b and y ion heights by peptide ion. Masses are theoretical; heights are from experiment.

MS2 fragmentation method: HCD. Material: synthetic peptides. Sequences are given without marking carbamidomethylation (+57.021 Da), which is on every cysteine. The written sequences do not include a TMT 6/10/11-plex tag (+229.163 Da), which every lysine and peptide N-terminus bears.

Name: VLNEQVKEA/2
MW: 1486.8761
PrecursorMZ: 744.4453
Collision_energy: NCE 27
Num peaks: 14
329.239 66 b1
442.323 37 b2
556.366 9 b3
576.355 18 y3
580.330 3 y8^2
635.400 61 b7^2
675.424 9 y4
685.408 22 b4
699.922 100 b8^2
803.482 20 y5
813.467 10 b5
912.535 12 b6
1046.568 17 y7
1159.652 29 y8

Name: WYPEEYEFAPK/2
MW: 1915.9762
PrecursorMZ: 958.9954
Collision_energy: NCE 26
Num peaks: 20
376.276 8 y1
416.250 41 b1
473.328 100 y2
544.366 19 y3
579.313 88 b2
669.843 5 y9^2
691.434 16 y4
751.374 14 y10^2
805.408 9 b4
820.477 8 y5
934.451 15 b5
983.540 14 y6
1097.514 5 b6
1112.583 7 y7
1226.557 15 b7
1241.625 4 y8
1338.678 76 y9
1373.625 16 b8
1444.662 46 b9
1501.741 24 y10

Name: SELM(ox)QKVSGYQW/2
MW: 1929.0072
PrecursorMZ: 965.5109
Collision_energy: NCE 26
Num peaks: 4
645.878 20 b7^2
689.394 20 b8^2
799.437 30 b10^2
863.466 100 b11^2

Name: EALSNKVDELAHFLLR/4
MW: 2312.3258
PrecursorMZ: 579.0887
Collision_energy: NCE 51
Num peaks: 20
175.119 71 y1
288.203 15 y2
343.211 11 y5^2
359.213 62 b1
401.287 31 y3
430.250 100 b2
543.334 51 b3
548.355 72 y4
551.337 41 b6^2
600.871 10 b7^2
630.366 23 b4
658.385 77 b8^2
685.414 20 y5
722.906 21 b9^2
744.409 15 b5
756.452 16 y6
779.448 5 b10^2
869.536 5 y7
998.578 5 y8
1113.605 3 y9

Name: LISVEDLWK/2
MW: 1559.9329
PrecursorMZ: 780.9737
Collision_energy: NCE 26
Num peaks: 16
343.254 64 b1
376.276 40 y1
456.338 61 b2
543.370 20 b3
562.355 33 y2
642.439 21 b4
675.439 95 y3
771.481 28 b5
790.466 29 y4
886.508 100 b6
919.509 31 y5
999.592 26 b7
1018.577 14 y6
1105.609 53 y7
1185.672 21 b8
1218.693 45 y8

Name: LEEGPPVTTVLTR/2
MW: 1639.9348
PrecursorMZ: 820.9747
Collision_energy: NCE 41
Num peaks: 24
175.119 53 y1
276.167 10 y2
343.254 46 b1
389.251 11 y3
472.297 56 b2
488.319 9 y4
492.298 1 y9^2
589.367 9 y5
601.339 42 b3
658.361 100 b4
690.414 10 y6
755.414 19 b5
789.483 3 y7
852.466 4 b6
886.536 12 y8
951.535 19 b7
983.588 21 y9
1040.610 45 y10
1052.583 7 b8
1153.630 6 b9
1169.652 19 y11
1252.699 3 b10
1298.695 17 y12
1365.783 1 b11

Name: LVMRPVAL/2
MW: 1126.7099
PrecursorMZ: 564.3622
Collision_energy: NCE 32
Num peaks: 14
132.102 12 y1
203.139 36 y2
302.207 2 y3
343.254 54 b1
365.236 100 b4^2
399.260 32 y4
413.762 5 b5^2
442.323 49 b2
463.296 25 b6^2
498.815 59 b7^2
573.363 24 b3
686.402 21 y6
729.464 14 b4
785.470 53 y7